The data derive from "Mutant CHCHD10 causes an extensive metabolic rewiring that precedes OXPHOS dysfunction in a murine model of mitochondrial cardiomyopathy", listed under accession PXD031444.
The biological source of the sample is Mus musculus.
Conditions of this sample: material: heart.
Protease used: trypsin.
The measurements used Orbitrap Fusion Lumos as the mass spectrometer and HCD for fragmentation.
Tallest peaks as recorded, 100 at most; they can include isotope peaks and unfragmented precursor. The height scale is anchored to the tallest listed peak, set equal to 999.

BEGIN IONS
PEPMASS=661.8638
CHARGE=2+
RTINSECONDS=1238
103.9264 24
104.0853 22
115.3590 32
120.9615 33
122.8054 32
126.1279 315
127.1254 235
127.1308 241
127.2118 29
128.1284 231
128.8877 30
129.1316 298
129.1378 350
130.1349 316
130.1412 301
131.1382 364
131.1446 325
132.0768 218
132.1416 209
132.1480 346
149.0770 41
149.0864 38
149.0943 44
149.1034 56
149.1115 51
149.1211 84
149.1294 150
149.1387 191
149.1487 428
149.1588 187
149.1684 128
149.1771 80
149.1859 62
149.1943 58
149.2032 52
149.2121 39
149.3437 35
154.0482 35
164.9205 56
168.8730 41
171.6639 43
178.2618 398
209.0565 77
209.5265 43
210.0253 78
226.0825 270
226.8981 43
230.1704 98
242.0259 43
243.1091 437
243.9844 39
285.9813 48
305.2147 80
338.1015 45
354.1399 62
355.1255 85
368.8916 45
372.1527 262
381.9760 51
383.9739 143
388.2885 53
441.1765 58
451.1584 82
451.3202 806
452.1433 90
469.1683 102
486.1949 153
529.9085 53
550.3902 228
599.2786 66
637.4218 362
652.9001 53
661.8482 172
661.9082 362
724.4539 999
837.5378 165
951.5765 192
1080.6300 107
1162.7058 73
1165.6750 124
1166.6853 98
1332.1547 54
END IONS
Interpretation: NQENISSVK[TMTpro] - 0.99
PTMs: a TMTpro tag on K9
Elemental formula: C49[13C]7H96N14[15N]2O20
Precursor mass error: -2.4 ppm
Cleavages seen: 7 of 8
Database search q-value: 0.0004
Source protein: Nebulette (Nebl, B7ZCI2)
Organism: Mus musculus
Observed mass: 1321.713 Da
Residues the ladder does not order: N1-Q2
Peak annotations:
| m/z | ion |
|---|---|
| 451.3202 | y1 |
| 550.3902 | y2 |
| 637.4218 | y3 |
| 724.4539 | y4 |
| 837.5378 | y5 |
| 951.5765 | y6 |
| 1080.6300 | y7 |
| 243.1091 | b2 |
| 372.1527 | b3 |
| 486.1949 | b4 |
| 599.2786 | b5 |
| 226.0825 | b2-NH3 |
| 354.1399 | b3-H2O |
| 355.1255 | b3-NH3 |
| 469.1683 | b4-NH3 |
| 305.2147 | tag ion |
| 126.1279 | reporter |
| 127.1254 | reporter |
| 127.1308 | reporter |
| 128.1284 | reporter |
| 129.1316 | reporter |
| 129.1378 | reporter |
| 130.1349 | reporter |
| 130.1412 | reporter |
| 131.1382 | reporter |
| 131.1446 | reporter |
| 132.1416 | reporter |
| 132.1480 | reporter |